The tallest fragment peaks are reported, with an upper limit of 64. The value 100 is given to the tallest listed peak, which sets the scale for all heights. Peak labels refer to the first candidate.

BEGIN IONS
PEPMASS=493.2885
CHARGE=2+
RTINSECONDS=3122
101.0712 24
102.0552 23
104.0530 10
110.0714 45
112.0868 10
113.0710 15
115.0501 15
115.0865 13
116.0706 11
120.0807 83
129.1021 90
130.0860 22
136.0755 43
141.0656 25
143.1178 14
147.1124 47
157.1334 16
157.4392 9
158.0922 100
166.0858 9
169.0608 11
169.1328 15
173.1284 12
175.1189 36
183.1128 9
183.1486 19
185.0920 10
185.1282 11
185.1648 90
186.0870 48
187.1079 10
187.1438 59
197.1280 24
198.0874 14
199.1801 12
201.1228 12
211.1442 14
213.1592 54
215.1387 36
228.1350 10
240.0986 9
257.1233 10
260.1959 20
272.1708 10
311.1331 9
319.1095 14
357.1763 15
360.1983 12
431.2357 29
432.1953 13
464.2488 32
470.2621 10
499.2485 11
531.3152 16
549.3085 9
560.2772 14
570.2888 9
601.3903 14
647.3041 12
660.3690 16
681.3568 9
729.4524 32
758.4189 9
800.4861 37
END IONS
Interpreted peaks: y1 147.1124, y2 260.1959, y5 601.3903, y7 729.4524, y8 800.4861, b2 186.0870, b3 257.1233, y1-H2O 129.1021, y1-NH3 130.0860, b2-NH3 169.0608, b3-NH3 240.0986, a2 158.0922, internal-GALD 357.1763
Putative peptide: NAAGALDLLK [99%]
Modified residues: none; Chemical formula: C43H76N12O14; Theoretical neutral mass: 984.5604 Da; Error: +2.1 ppm; Share of listed intensity explained: 30%; Bonds covered: 5 of 9; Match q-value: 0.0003; From protein: Transcription elongation factor A protein 1 (Tcea1, P10711); Protein's organism: Mus musculus; Precursor neutral mass: 984.562 Da; Order taken from the database: N1-A2, G4-A5, L6-L8

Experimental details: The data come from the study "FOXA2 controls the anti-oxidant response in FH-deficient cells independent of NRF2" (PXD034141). The sample was prepared from Mus musculus. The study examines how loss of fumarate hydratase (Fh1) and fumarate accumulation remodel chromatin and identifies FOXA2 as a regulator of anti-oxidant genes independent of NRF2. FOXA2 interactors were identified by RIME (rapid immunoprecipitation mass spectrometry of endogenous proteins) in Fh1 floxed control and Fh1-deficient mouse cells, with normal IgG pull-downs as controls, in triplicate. Conditions of this sample: strain: Fh1-/- clone 1 cell line; material: cells; genotype: Fh1 knockout; time: 48 hours culture; extract: RIME immunoprecipitation, on-bead tryptic digest. Enzyme used for proteolysis: trypsin. Fragment spectra were generated by HCD and measured on Q Exactive HF.